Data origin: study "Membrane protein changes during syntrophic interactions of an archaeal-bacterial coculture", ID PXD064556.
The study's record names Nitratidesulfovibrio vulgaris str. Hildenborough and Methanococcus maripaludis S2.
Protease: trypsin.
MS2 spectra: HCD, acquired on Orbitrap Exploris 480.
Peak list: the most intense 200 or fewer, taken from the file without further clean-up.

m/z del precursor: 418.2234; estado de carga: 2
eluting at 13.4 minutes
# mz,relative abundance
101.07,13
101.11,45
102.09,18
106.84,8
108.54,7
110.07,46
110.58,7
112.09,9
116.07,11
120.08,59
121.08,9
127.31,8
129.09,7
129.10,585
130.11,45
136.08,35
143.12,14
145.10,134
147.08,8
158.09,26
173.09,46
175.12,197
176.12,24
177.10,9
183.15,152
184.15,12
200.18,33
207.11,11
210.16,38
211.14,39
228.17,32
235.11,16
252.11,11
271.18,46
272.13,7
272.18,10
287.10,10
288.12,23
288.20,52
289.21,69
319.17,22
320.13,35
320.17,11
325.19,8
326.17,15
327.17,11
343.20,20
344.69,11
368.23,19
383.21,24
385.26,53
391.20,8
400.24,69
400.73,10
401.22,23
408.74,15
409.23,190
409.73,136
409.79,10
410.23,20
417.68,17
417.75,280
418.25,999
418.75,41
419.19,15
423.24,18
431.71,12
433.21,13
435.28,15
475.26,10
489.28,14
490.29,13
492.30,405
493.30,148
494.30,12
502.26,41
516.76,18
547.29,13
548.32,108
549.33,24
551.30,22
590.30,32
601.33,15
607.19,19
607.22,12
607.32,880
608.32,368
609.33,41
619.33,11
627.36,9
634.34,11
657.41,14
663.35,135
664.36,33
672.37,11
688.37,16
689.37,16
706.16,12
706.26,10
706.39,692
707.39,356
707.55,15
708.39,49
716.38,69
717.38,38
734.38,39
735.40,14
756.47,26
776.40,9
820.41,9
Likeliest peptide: TADYPIR
Conf.: high
Also possible: none found
Mods: none
Explained intensity: 14%
Backbone bonds with an ion: 6 of 6
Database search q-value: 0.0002
Protein's organism: Nitratidesulfovibrio vulgaris
Order not fixed by the main ion series: none
Fragment assignments:
ion	m/z
y1	175.12
y5	663.35
a2	145.10
y4	548.32
y6-H2O	716.38
y3	385.26
y2	288.20
b2	173.09
y2-NH3	271.18
y6	734.38
y6-H2O+i	717.38
immonium Y	136.08
y1-NH3	158.09
y4+i	549.33
y1+i	176.12
b3	288.12
y3-NH3	368.23
y2-NH3+i	272.18
immonium R-NH3	112.09
Further peaks fit a co-eluting peptide: KVDGFIR (2+, m/z 417.75): b2 228.17, b3 343.20, y3 435.28, y4 492.30, b5 547.29, y5 607.32, y6 706.39